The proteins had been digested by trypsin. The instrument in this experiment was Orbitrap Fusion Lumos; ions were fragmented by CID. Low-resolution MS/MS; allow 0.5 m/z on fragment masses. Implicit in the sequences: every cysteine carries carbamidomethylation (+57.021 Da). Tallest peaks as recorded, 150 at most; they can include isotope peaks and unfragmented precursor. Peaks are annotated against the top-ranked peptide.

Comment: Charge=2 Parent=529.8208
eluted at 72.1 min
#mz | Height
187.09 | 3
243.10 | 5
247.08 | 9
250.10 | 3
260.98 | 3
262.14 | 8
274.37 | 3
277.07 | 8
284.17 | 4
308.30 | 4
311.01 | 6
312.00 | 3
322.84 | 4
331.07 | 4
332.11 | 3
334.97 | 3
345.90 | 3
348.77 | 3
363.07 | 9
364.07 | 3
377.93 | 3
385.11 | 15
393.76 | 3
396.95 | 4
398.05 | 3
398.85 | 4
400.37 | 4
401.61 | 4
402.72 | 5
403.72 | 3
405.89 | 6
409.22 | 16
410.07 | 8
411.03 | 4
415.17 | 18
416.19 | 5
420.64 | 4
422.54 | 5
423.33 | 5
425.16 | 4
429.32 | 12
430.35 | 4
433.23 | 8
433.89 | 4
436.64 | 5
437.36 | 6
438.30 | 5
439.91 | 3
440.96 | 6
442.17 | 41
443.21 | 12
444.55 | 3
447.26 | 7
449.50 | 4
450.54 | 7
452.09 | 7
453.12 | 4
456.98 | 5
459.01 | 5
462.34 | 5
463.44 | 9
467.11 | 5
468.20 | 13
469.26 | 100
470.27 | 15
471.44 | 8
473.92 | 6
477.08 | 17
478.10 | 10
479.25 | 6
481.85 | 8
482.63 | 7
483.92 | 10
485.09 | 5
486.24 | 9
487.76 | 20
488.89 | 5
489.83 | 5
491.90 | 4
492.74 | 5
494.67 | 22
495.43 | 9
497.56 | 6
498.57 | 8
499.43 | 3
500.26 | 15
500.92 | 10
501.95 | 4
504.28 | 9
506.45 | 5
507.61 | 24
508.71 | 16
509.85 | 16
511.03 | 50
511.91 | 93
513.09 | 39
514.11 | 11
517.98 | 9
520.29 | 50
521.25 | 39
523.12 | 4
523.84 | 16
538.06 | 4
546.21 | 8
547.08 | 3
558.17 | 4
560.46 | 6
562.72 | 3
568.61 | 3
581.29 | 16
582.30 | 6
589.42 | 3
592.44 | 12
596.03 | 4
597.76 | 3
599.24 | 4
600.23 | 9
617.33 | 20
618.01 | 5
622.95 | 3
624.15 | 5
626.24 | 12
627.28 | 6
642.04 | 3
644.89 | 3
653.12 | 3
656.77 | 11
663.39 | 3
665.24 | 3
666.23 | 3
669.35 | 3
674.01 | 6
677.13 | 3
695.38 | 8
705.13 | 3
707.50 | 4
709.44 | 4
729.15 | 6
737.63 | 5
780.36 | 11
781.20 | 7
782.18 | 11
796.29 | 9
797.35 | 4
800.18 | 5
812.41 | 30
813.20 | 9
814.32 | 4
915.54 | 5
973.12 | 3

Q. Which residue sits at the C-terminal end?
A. R, arginine.

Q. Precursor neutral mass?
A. 1057.627 Da; that is (m/z − 1.00728) times 2.

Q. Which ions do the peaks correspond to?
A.
385.11  y3
442.17  y4
626.24  y6
812.41  y8
247.08  b2
433.23  b4
546.21  b5
617.33  b6
415.17  b4-H2O
599.24  b6-H2O
416.19  b4-H2O 13C
443.21  y4 13C
547.08  b5 13C
627.28  y6 13C

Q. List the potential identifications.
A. FVSVLAGPLR
Confidence in the match: 99%

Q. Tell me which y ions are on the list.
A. y3, y4, y6 and y8.

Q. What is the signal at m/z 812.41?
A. The ion at m/z 812.41 is y8, corresponding to the last 8 residues (SVLAGPLR), charge 1+.